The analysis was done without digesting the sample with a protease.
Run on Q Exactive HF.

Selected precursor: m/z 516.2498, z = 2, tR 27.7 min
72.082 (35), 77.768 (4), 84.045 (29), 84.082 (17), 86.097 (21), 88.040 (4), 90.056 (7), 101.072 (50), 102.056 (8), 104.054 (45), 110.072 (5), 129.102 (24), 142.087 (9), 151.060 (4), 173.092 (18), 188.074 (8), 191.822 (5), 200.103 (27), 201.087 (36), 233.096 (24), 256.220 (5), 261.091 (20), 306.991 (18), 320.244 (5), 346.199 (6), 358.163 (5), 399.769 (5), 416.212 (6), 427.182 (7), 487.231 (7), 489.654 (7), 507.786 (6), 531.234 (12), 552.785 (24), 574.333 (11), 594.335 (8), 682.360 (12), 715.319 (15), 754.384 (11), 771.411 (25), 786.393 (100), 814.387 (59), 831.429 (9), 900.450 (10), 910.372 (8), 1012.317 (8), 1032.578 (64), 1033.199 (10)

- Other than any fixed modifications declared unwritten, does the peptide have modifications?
  None.

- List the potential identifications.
  1. MENRPSVQA: 99%

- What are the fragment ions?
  {"786.39": "a7", "814.39": "b7", "101.07": "imm(Q)", "104.05": "imm(M)", "201.09": "y2-NH3", "72.08": "imm(V)", "84.05": "imm(E-H2O)", "200.10": "y2-H2O", "771.41": "y7", "233.10": "a2", "261.09": "b2", "715.32": "b6", "531.23": "b4", "754.38": "y7-NH3", "900.45": "y8", "102.06": "imm(E)", "90.06": "y1", "358.16": "b6 2+"}

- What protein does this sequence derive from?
  Chromatin target of PRMT1 protein (CHTOP, Q9Y3Y2), residues 59 to 67.

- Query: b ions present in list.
  b2, b4, b6 and b7.

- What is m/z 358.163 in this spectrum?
  At m/z 358.163: b6 2+, corresponding to the first 6 residues (MENRPS), charge 2+.

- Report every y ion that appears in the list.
  y1, y7 and y8.